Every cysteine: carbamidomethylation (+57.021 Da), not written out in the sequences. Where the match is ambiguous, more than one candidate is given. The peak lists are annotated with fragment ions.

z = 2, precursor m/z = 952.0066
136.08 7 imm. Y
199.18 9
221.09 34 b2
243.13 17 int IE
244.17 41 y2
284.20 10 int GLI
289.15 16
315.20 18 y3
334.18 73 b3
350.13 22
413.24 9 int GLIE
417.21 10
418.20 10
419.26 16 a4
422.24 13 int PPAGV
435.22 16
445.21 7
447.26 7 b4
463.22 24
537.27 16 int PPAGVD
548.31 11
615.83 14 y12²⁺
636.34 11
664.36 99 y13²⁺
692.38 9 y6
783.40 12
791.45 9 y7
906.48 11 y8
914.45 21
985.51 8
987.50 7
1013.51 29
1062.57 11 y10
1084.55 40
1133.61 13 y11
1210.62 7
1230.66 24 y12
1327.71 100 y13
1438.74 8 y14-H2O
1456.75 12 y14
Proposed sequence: YGLIEPPAGVDVFMVAPK
How sure: very high, 99%
Mods: none; Formula: C90H139N19O24S; Calculated monoisotopic mass: 1901.9961 Da; Error: +1.3 ppm; Bonds covered: 12 of 17; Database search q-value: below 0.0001; From protein: Ketol-acid reductoisomerase (NADP(+)) (ilvC, Q0RDI8); Residues: 114-131; Organism: Frankia alni; Order not fixed by the main ion series: Y1-G2, G9-V10, F13-V15, P17-K18

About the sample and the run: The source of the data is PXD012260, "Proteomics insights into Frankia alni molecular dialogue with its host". Source organism: Frankia alni ACN14a. Sample details: strain: ACN14a. Digestion was done with trypsin. The spectra were recorded on Q Exactive.